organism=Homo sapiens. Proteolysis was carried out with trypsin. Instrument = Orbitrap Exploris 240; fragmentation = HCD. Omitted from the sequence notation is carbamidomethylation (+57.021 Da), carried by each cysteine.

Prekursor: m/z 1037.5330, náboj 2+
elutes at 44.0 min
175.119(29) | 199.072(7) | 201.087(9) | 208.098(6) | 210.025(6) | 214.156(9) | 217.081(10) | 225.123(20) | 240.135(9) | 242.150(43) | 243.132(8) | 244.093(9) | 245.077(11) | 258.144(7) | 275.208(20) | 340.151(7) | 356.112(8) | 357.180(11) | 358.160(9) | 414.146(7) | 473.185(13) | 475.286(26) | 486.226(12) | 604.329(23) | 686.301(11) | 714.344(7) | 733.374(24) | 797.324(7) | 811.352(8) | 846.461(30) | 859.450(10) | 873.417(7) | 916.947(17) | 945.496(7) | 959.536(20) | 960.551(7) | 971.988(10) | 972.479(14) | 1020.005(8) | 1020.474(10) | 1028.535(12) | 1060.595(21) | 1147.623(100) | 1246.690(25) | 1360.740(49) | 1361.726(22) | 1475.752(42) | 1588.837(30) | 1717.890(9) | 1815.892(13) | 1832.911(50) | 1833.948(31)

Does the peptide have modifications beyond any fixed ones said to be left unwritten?
Yes. Modification list: deamidation on N3.

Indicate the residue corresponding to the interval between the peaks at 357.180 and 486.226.
Spacing 129.046 -> glutamate (E), residue mass 129.043.

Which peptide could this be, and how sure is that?
LQN[+0.9840]ELDNVSTLLEEAEKK
Confidence: 99%
Also possible: none in contention

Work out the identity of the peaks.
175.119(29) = n/a | 199.072(7) = n/a | 201.087(9) = internal EA | 208.098(6) = n/a | 210.025(6) = n/a | 214.156(9) = a2 | 217.081(10) = internal N[+0.9840]E-CO | 225.123(20) = b2-NH3 | 240.135(9) = internal EK-H2O | 242.150(43) = b2 | 243.132(8) = n/a | 244.093(9) = internal QN[+0.9840] | 245.077(11) = internal N[+0.9840]E | 258.144(7) = internal EK | 275.208(20) = y2 | 340.151(7) = b3-NH3 | 356.112(8) = n/a | 357.180(11) = b3 | 358.160(9) = internal N[+0.9840]EL | 414.146(7) = n/a | 473.185(13) = n/a | 475.286(26) = y4 | 486.226(12) = b4 | 604.329(23) = y5 | 686.301(11) = n/a | 714.344(7) = b6 | 733.374(24) = y6 | 797.324(7) = n/a | 811.352(8) = b7-NH3 | 846.461(30) = y7 | 859.450(10) = y15²⁺ | 873.417(7) = n/a | 916.947(17) = y16²⁺ | 945.496(7) = n/a | 959.536(20) = y8 | 960.551(7) = n/a | 971.988(10) = y17-H2O²⁺ | 972.479(14) = y17-NH3²⁺ | 1020.005(8) = n/a | 1020.474(10) = n/a | 1028.535(12) = precursor-H2O²⁺ | 1060.595(21) = y9 | 1147.623(100) = y10 | 1246.690(25) = y11 | 1360.740(49) = y12 | 1361.726(22) = n/a | 1475.752(42) = y13 | 1588.837(30) = y14 | 1717.890(9) = y15 | 1815.892(13) = y16-NH3 | 1832.911(50) = y16 | 1833.948(31) = n/a

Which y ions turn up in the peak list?
y2, y4, y5, y6, y7, y8, y9, y10, y11, y12, y13, y14, y15 and y16.

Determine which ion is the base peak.
The signal at m/z 1147.623 is annotated y10: the last 10 residues (STLLEEAEKK), charge 1+.